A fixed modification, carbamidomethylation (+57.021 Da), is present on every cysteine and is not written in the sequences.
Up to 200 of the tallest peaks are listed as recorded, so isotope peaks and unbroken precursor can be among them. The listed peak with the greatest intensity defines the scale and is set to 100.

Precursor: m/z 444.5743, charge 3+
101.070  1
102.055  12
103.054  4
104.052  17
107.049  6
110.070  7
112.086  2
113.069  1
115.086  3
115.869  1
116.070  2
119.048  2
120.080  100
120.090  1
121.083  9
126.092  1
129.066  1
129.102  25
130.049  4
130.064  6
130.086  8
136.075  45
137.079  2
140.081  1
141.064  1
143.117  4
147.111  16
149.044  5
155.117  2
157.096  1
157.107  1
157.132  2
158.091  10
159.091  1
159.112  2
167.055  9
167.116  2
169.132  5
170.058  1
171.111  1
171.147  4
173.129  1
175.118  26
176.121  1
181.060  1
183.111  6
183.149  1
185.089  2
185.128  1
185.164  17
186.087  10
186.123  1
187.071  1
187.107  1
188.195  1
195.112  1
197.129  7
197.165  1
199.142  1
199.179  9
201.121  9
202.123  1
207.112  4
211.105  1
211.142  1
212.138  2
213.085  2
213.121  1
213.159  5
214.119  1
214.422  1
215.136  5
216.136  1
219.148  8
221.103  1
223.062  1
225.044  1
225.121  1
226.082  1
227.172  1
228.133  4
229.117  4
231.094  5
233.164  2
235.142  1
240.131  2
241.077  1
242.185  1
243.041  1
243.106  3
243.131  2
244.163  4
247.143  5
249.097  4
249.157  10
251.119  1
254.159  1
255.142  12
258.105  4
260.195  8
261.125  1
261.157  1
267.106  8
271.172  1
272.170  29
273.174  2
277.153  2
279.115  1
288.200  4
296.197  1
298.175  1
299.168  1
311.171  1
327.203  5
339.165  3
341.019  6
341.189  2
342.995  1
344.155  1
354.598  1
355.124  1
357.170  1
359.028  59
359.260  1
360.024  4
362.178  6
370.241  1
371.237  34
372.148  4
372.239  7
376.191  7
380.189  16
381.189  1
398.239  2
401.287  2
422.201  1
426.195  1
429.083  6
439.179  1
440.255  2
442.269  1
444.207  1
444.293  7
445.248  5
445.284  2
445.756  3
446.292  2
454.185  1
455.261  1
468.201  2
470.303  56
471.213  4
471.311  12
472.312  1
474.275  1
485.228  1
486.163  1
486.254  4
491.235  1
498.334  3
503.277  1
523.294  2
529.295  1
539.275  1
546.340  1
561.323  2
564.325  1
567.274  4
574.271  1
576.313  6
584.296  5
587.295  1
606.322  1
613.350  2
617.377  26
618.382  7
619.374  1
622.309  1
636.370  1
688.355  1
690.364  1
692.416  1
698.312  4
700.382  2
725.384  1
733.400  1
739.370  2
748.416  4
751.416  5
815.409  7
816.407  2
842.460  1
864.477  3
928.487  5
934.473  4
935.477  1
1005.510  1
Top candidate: VLNAGEMFVVPR
How sure: confident, 99%
Mods: none
Error: -4.3 ppm
Identified fragments:
- 101.07: internal AG-CO
- 102.06: imm E
- 104.05: imm M
- 112.09: imm R-NH3
- 120.08: imm F
- 121.08: imm F iso1
- 129.07: internal AG
- 157.11: y1-H2O
- 158.09: y1-NH3
- 169.13: internal VP-CO
- 171.15: internal VV-CO
- 175.12: y1
- 176.12: y1 iso1
- 185.16: a2
- 186.09: internal NA
- 186.12: y3²⁺
- 187.07: internal GE
- 197.13: internal VP
- 199.14: internal VV
- 213.16: b2
- 219.15: internal FV-CO
- 228.13: internal LN
- 243.11: internal NAG
- 247.14: internal FV
- 251.12: internal MF-CO
- 254.16: y2-H2O
- 255.14: y2-NH3
- 258.11: internal AGE
- 272.17: y2
- 273.17: y2 iso1
- 279.12: internal MF
- 296.20: internal VVP
- 299.17: internal LNA
- 327.20: b3
- 370.24: a4
- 371.24: y3
- 372.15: internal NAGE
- 372.24: y3 iso1
- 398.24: b4
- 455.26: b5
- 470.30: y4
- 471.31: y4 iso1
- 472.31: y4 iso2
- 567.27: b6-NH3
- 584.30: b6
- 617.38: y5
- 618.38: y5 iso1
- 698.31: b7-NH3
- 748.42: y6
- 934.47: y8
- 935.48: y8 iso1
- 1005.51: y9

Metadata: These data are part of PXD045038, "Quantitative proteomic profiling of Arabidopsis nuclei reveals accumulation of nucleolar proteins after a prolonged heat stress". The sample was taken from Arabidopsis thaliana. Recorded for this sample: strain: Col-0; material: seedling nuclei; time: 15-day-old seedlings; medium: MS medium with 1% sucrose; extract: nuclear protein extract. The peptides come from proteins digested with trypsin. The spectra were recorded on Q Exactive Plus.